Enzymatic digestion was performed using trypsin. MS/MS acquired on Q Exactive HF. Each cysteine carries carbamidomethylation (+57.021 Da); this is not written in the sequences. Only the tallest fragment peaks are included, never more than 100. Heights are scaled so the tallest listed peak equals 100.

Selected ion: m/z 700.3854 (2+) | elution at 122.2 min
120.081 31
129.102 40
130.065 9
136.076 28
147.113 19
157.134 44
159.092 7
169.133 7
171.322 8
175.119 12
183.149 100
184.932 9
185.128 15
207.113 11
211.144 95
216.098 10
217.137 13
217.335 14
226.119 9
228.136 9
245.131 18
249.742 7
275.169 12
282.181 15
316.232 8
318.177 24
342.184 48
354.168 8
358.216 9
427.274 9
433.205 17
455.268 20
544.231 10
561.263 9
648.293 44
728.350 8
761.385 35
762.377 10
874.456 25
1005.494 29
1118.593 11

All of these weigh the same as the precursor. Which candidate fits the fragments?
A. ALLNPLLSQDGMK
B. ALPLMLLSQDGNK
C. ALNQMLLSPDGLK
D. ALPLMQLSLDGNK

Choose B, ALPLMLLSQDGNK.

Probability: 99%
Peak annotations:
- y(1) +K, 147.113
- y(3) +GN, 318.177
- y(4) +D, 433.205
- y(5) +Q, 561.263
- y(6) +S, 648.293
- y(7) +L, 761.385
- y(8) +L, 874.456
- y(9) +M, 1005.494
- y(10) +L, 1118.593
- b(2) +AL, 185.128
- b(3) +P, 282.181
- y(1)-H2O, 129.102
- y(5)-NH3, 544.231
- a(2), 157.134
- int(PLM), 342.184
- int(LML), 358.216
- int(LPLM), 455.268